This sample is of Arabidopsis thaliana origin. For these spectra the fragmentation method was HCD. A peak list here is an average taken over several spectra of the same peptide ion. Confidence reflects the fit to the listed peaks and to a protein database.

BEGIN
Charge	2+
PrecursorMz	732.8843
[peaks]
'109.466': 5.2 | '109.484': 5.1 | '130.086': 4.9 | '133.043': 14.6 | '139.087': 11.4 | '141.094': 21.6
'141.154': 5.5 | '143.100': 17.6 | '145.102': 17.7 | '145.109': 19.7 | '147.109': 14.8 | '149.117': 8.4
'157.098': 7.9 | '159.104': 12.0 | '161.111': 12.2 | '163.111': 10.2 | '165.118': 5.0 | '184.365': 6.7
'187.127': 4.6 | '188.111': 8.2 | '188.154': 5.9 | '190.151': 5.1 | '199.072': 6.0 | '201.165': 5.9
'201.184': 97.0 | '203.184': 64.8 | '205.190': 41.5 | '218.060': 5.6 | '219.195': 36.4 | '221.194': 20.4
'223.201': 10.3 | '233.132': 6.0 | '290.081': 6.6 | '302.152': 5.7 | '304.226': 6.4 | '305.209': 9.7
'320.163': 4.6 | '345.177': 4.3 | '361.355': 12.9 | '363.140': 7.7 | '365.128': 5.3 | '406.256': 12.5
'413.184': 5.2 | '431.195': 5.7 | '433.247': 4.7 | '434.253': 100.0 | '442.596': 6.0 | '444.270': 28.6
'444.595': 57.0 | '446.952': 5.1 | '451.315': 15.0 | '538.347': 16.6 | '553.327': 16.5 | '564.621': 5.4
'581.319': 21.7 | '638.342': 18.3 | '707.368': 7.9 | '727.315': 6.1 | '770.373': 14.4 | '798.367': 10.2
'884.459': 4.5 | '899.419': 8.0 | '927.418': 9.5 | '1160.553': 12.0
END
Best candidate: [+304.2054]-EFGC[+57.0215]ESK[+304.2054]
Estimated confidence: almost certain, 99%
Chemical formula: C49[13C]14H101N15[15N]2O20S; Monoisotopic mass: 1463.7540 Da; Intensity explained: 28%; Bonds covered: 6 of 6
Peak identities: 434.253 -> b1+; 581.319 -> b2+; 638.342 -> b3+; 538.347 -> y2+; 553.327 -> a2+; 451.315 -> y1+; 133.043 -> C(cam) immonium; 770.373 -> a4+; 406.256 -> a1+; 798.367 -> b4+; 305.209 -> intact tag; 927.418 -> b5+; 899.419 -> a5+; 365.128 -> internal-FGC[+57.0215]